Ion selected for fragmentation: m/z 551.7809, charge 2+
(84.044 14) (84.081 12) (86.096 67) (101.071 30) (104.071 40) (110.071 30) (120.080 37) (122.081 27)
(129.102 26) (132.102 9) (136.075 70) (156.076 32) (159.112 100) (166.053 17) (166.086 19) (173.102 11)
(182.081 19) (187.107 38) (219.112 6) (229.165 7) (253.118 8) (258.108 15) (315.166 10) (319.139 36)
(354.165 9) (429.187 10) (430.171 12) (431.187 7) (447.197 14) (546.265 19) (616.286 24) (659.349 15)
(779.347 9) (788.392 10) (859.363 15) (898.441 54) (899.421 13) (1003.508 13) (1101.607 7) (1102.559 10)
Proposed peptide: SVQELVQHY
Estimated probability: 99%
Other candidates: none found
Monoisotopic mass: 1101.5455 Da; Precursor mass error: +1.6 ppm; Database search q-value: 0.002; Taxon: Homo sapiens; Measured neutral mass: 1101.547 Da; Residues whose order the peaks leave open: S1-V2
Peak annotations:
182.081	y1 +Y
319.139	y2 +H
447.197	y3 +Q
546.265	y4 +V
659.349	y5 +L
788.392	y6 +E
187.107	b2 +SV
315.166	b3 +Q
429.187	y3-H2O
430.171	y3-NH3
898.441	y7-H2O
899.421	y7-NH3
159.112	a2
258.108	int QE
84.044	imm. E-H2O
86.096	imm. L/I
101.071	imm. Q
110.071	imm. H
136.075	imm. Y

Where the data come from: The study's record names Homo sapiens and Human immunodeficiency virus 1. Recorded for this sample: strain: CD4.221-C*12:02; material: B lymphoblastoid cells; treatment: HIV-1 NL4-3 infection; genotype: virus wild type; time: 3 days post infection; extract: HLA class I peptides (W6/32 immunoprecipitation); fraction: even fraction pool. Peptides analyzed as is, no protease digest. The instrument in this experiment was Q Exactive HF.